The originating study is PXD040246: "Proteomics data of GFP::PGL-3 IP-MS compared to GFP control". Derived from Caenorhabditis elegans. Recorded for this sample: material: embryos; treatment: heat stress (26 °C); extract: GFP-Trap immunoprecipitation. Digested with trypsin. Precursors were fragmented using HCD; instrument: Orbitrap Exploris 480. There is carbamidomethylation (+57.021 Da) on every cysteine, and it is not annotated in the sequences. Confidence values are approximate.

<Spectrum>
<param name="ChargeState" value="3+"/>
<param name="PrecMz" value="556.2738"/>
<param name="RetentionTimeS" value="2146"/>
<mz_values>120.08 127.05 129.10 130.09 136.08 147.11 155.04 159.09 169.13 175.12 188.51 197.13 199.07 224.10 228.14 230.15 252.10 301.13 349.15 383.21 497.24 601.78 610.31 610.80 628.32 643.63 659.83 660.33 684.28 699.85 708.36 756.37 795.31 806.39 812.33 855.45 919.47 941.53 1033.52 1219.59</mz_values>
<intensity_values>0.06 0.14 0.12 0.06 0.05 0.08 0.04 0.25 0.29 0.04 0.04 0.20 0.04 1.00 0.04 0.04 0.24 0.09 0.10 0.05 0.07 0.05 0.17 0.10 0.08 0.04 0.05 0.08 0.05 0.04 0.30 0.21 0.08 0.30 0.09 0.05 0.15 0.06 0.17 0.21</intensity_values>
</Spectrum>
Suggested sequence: D(-h2o)GPPVWNIGDEETKK
Confidence: strong, 85%
Formula: C74H111N19O25 | Calculated mass: 1665.7998 Da | Precursor error: -0.2 ppm | Share of listed intensity explained: 81% | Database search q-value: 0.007 | Species: Caenorhabditis elegans | Observed mass: 1665.800 Da | Order not shown by the fragments: D1-G2, G9-K14
Identified fragments: 147.11 y1, 806.39 y7, 919.47 y8, 1033.52 y9, 1219.59 y10, 610.31 y10++, 659.83 y11++, 708.36 y12++, 155.04 b2, 252.10 b3, 349.15 b4, 129.10 y1-H2O, 130.09 y1-NH3, 601.78 y10-NH3++, 699.85 y12-NH3++, 127.05 a2, 224.10 a3, 169.13 PV-CO internal, 197.13 PV internal, 228.14 NI internal, 230.15 TK internal, 301.13 WN internal, 383.21 PVW internal, 497.24 PVWN internal, 159.09 imm(W), 660.33 y11++ iso1